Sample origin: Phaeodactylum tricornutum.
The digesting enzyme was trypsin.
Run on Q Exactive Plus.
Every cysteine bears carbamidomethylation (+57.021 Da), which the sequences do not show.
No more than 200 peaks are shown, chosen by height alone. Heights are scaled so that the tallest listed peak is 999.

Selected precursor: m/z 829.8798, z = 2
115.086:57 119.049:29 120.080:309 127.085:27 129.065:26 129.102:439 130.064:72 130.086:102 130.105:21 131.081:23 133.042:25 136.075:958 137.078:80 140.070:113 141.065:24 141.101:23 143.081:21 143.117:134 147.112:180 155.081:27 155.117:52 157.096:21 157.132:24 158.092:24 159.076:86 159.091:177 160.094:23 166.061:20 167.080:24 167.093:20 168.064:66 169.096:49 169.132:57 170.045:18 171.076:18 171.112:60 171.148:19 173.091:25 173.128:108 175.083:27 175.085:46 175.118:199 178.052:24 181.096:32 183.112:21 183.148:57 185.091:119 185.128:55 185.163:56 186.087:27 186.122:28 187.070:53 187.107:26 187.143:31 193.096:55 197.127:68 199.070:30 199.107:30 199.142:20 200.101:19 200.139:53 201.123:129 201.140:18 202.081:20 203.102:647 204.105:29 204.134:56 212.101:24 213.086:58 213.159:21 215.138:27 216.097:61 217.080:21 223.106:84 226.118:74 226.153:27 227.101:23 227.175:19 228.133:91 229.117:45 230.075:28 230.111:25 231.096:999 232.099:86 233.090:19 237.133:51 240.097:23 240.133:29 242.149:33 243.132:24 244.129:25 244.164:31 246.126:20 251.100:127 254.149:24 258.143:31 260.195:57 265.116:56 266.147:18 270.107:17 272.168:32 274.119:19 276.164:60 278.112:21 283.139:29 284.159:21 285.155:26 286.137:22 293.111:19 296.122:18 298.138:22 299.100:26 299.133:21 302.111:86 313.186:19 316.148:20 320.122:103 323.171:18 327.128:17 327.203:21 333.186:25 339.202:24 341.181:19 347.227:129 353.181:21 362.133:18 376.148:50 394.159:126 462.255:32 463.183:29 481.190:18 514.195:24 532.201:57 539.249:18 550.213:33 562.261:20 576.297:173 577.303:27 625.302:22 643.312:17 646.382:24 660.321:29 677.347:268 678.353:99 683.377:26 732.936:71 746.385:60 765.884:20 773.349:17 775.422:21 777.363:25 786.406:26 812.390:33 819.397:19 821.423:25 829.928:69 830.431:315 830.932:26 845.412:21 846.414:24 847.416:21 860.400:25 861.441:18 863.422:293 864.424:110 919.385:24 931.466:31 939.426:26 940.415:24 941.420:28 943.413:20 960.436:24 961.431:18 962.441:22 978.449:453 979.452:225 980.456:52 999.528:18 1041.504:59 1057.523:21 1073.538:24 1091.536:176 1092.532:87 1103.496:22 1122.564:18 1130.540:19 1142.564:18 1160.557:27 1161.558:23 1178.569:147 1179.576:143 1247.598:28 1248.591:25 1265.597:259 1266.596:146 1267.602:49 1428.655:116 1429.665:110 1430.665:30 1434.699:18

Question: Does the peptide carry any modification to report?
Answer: No.

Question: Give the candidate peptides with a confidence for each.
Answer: TEYSSIDWTNDSLK (almost certain)

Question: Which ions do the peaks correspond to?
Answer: 129.10 (y1-H2O); 130.09 (y1-NH3); 130.11 (y1-H2O isotope); 136.08 (imm. Y); 137.08 (imm. Y isotope); 147.11 (y1); 159.09 (imm. W); 160.09 (imm. W isotope); 173.13 (internal-SI-CO); 183.11 (internal-SI-H2O); 201.12 (internal-SI); 202.08 (internal-ND-CO); 203.10 (a2); 204.11 (a2 isotope); 213.09 (b2-H2O); 216.10 (internal-TN); 223.11 (internal-YS-CO); 229.12 (internal-ID); 230.08 (internal-ND); 231.10 (b2); 232.10 (b2 isotope); 233.09 (internal-YS-H2O); 251.10 (internal-YS); 260.20 (y2); 265.12 (internal-EY-CO); 274.12 (internal-DW-CO); 293.11 (internal-EY); 298.14 (internal-SID-H2O); 302.11 (internal-DW); 316.15 (internal-SID); 347.23 (y3); 376.15 (b3-H2O); 394.16 (b3); 462.26 (y4); 463.18 (b4-H2O); 481.19 (b4); 550.21 (b5-H2O); 576.30 (y5); 577.30 (y5 isotope); 660.32 (y6-NH3); 677.35 (y6); 678.35 (y6 isotope); 845.41 (y7-H2O); 863.42 (y7); 864.42 (y7 isotope); 960.44 (y8-H2O); 961.43 (y8-H2O isotope); 978.45 (y8); 979.45 (y8 isotope); 980.46 (y8 2nd isotope); 1091.54 (y9); 1092.53 (y9 isotope); 1160.56 (y10-H2O); 1161.56 (y10-H2O isotope); 1178.57 (y10); 1179.58 (y10 isotope); 1247.60 (y11-H2O); 1248.59 (y11-H2O isotope); 1265.60 (y11); 1266.60 (y11 isotope); 1267.60 (y11 2nd isotope); 1428.66 (y12); 1429.67 (y12 isotope); 1430.67 (y12 2nd isotope)

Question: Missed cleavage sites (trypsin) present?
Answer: No missed sites.